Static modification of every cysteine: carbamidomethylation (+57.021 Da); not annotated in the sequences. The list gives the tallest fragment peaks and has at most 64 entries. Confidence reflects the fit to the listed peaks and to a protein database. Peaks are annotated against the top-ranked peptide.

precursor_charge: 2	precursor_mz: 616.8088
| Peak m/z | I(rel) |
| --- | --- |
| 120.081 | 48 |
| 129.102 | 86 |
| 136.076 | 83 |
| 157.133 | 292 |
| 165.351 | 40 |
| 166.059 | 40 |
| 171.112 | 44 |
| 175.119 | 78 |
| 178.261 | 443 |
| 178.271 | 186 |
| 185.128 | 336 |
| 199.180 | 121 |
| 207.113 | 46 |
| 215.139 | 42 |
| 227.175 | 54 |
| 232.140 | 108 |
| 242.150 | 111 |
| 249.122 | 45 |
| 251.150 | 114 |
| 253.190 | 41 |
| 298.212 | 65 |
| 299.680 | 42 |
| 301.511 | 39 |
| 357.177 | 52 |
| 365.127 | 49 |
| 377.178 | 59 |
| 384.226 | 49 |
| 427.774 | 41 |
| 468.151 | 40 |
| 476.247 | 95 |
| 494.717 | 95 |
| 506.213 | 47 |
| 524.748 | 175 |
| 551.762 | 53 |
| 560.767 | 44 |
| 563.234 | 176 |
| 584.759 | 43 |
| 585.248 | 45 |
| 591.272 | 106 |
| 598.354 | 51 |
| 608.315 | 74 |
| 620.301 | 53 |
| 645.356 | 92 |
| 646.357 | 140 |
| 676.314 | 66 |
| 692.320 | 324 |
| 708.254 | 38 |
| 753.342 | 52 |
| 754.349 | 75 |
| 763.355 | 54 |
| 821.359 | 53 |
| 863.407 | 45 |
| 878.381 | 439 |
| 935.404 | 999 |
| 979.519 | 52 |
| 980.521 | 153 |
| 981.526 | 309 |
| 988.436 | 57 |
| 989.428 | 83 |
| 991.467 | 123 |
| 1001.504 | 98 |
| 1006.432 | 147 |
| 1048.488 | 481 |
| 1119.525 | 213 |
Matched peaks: y1 = 175.119, y4 = 476.247, y5 = 591.272, y6 = 692.320, y7 = 821.359, y8 = 878.381, y9 = 935.404, y10 = 1048.488, y10++ = 524.748, y11 = 1119.525, b2 = 185.128, b3 = 298.212, a2 = 157.133, internal-LG = 171.112, internal-ALG = 242.150, internal-LGGE = 357.177
Proposed sequence: IALGGETDEATR (99%)
PTMs: none | Formula: C50H85N15O21 | Calculated mass: 1231.6044 Da | Mass error: -1.1 ppm | Cleavages seen: 9 of 11 | Source protein: Aldehyde dehydrogenase (ALDH3A2, A0A2I3MS78) | Stretches of unproven order: E9-T11

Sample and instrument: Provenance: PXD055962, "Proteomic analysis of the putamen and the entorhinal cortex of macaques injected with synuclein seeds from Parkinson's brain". The sample: organism: Papio (baboon). Peptides were generated by digestion with trypsin. Which instrument and fragmentation? Orbitrap Fusion Lumos and HCD.